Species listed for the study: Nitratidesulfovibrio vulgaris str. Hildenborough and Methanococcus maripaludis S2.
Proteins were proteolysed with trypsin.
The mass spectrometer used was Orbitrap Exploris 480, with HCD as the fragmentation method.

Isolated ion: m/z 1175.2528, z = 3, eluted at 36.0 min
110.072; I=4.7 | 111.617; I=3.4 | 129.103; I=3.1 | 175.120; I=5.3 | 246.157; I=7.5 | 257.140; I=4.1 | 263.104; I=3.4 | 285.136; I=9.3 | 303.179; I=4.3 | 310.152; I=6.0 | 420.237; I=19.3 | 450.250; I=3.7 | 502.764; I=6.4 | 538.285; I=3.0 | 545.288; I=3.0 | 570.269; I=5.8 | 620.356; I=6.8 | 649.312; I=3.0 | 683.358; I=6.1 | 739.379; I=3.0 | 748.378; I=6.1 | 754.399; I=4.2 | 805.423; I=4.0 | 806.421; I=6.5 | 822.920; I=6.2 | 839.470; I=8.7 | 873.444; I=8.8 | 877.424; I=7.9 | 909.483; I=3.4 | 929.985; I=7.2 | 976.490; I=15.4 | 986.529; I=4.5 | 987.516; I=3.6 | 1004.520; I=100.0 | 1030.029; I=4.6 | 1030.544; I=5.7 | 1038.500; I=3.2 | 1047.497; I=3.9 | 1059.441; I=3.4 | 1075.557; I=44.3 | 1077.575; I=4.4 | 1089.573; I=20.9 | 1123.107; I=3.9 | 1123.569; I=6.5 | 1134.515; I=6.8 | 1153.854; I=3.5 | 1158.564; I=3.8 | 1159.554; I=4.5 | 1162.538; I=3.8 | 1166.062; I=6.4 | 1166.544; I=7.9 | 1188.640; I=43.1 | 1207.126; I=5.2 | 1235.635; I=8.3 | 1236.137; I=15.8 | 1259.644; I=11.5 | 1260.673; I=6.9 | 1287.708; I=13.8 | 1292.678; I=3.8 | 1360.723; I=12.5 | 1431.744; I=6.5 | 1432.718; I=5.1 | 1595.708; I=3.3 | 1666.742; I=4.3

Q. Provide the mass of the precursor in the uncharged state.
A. 3522.737 Da, calculated as (m/z − 1.00728) × 3.

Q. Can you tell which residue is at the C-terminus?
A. Arginine (R)

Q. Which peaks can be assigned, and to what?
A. y_1 +R 175.120 | y_2 +A 246.157 | y_3 +G 303.179 | y_4 +F 450.250 | y_6 +GL 620.356 | y_8 +GE 806.421 | y_10 +PT 1004.520 | y_10^2 502.764 | y_11 +A 1075.557 | y_11^2 538.285 | y_14 +TAL 1360.723 | b_3 +AHT 310.152 | b_7 649.312 | b_8 +V 748.378 | b_9 +E 877.424 | b_10 +V 976.490 | b_11 +I 1089.573 | b_11^2 545.288 | b_12 +V 1188.640 | b_13 +V 1287.708 | b_24-H2O^2 1159.554 | immonium H 110.072

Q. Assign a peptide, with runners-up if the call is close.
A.
1) AHTPGNAVEVIVVDNGSDDTTATALAPTGEGLFGAR, very strong

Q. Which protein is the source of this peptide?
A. Glycosyl transferase, group 2 family protein (DVU_2354, Q729J6, Nitratidesulfovibrio vulgaris), residues 28 to 63.

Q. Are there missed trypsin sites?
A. No, none.